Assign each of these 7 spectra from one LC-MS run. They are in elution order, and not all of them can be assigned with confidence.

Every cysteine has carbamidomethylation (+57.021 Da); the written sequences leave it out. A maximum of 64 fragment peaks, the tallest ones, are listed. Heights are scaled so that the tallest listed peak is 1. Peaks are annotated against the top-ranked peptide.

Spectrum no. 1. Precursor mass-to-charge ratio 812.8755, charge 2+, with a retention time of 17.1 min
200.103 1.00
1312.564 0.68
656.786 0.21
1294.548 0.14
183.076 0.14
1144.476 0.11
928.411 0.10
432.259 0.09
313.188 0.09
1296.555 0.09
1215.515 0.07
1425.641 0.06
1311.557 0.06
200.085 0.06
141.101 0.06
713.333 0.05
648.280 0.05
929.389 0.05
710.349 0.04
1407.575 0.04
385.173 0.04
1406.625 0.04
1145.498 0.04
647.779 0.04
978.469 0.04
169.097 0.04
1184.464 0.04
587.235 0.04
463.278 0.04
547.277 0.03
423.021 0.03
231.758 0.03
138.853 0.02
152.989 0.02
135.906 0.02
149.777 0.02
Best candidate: unidentified
Observed mass: 1623.736 Da

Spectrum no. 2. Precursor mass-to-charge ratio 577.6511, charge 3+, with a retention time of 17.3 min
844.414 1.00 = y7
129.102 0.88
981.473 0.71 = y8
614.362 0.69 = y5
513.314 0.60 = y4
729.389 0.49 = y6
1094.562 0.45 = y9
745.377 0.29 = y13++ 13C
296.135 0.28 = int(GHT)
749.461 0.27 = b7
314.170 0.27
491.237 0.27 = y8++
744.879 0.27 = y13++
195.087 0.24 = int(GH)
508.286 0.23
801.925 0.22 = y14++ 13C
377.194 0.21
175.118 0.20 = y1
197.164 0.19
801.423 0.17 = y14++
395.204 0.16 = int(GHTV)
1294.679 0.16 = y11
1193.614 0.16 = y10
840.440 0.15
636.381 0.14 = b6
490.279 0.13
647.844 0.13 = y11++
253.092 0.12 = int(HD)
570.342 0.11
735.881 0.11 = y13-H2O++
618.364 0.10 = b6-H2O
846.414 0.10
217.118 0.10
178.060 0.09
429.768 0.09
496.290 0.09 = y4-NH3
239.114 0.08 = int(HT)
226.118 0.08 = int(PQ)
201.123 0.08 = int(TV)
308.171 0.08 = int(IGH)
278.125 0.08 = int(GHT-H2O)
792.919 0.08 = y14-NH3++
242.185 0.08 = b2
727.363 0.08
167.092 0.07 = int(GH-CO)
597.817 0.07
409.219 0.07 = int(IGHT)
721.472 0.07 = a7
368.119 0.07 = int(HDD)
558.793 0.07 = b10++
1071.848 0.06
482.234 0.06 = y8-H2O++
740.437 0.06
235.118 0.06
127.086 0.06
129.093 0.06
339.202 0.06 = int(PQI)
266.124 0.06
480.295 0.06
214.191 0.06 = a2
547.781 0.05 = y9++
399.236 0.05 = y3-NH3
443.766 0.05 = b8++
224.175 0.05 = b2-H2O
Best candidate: KIGHTVIHDDTPQIR selected as M+1 - 99%
Observed mass: 1729.931 Da (M+1 peak)

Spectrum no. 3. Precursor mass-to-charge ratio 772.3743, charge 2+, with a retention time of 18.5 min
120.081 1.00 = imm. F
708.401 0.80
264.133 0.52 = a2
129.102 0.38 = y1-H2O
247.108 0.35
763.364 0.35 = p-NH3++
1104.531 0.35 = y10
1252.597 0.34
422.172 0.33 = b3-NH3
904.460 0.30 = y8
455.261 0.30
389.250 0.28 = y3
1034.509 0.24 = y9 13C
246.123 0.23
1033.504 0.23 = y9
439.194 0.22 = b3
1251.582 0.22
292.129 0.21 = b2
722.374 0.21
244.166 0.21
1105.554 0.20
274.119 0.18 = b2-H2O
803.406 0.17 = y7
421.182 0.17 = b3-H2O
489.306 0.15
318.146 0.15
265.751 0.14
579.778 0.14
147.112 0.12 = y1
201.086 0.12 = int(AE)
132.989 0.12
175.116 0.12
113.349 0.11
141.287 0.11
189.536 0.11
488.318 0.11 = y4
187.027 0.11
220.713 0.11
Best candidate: QYFAETDEAVNKK selected as M+1 - 99%
Observed mass: 1542.734 Da (M+1 peak)

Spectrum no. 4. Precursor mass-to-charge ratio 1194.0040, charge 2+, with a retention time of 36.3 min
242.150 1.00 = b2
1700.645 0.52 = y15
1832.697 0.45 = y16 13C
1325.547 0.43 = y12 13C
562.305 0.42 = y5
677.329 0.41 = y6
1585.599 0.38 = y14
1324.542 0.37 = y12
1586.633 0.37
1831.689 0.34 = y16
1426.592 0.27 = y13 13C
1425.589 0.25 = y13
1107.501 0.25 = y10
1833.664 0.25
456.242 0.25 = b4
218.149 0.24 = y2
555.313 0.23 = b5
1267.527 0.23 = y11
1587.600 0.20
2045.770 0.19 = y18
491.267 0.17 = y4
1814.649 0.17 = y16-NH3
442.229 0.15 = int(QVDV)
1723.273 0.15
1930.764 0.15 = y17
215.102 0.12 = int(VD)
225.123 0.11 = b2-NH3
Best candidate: IQVDVMDCTGCGNCVDACIAK selected as M+1 - 99%
Observed mass: 2385.993 Da (M+1 peak)

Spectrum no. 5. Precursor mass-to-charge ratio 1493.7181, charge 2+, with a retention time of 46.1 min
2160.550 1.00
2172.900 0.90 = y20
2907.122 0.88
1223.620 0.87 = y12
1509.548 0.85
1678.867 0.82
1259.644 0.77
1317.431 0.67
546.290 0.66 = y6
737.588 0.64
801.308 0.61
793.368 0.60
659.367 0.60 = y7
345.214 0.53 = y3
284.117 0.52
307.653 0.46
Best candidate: KKEITVLSEDDLDCDFSLCGLGGSPTK selected as M+2 - 60%; or something unlisted - 40%
Observed mass: 2985.422 Da (M+2 peak)

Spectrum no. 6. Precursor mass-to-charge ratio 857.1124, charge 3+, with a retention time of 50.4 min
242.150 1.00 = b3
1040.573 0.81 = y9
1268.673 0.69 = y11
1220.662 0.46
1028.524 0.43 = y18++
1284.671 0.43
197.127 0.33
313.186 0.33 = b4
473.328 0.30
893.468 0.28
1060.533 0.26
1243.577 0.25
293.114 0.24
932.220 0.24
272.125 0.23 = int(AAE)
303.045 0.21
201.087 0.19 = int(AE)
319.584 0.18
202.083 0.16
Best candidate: GLAAEADGVQLM(ox)KPMPQLDDLLAR selected as M+1 - 40%; or GLAAEADGVQLMKPM(ox)PQLDDLLAR selected as M+1 - 20%; or something unlisted - 40%
Observed mass: 2568.315 Da (M+1 peak)

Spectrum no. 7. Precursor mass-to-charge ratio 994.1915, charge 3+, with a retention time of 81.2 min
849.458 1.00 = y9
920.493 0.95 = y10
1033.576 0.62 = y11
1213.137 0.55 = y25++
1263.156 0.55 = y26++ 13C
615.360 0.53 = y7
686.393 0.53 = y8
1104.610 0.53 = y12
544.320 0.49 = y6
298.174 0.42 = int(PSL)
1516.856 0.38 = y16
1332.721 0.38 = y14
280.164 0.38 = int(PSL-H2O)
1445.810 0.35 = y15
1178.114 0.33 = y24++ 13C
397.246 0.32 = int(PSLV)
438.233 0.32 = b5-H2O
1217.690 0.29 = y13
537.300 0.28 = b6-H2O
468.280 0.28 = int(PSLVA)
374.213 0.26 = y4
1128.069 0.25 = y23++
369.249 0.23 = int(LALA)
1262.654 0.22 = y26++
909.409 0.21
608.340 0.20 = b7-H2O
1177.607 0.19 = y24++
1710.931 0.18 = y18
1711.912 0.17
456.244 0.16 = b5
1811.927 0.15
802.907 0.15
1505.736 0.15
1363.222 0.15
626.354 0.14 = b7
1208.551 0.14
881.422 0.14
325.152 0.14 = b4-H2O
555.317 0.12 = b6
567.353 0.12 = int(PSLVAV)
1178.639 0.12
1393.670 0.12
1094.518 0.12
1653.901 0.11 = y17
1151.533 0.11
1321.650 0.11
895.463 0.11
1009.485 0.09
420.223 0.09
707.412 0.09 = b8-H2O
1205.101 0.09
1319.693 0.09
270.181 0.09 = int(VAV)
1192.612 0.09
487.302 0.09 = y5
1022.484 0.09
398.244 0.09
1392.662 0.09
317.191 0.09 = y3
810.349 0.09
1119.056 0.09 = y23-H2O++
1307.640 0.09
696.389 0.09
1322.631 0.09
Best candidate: GTPSLVAVEQDATGHALDLALAYAAGLGAAR selected as M+1 - 99%
Observed mass: 2979.553 Da (M+1 peak)

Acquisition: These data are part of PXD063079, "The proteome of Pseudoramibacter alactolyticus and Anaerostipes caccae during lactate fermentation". The study's record names Anaerostipes caccae and Pseudoramibacter alactolyticus. Proteomics of the chain-elongating bacteria Pseudoramibacter alactolyticus and Anaerostipes caccae grown on lactate with added acetate. For P. alactolyticus, the effect of leaving out acetate on the soluble proteome was also tested by comparing cultures grown on lactate with and without acetate. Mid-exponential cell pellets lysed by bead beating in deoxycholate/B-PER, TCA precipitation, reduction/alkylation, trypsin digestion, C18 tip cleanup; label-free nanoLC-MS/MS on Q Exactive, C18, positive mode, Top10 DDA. Experimental condition: material: cells; time: mid-exponential phase. The protein sample was treated with trypsin for digestion. How were the spectra acquired? On Q Exactive, using HCD.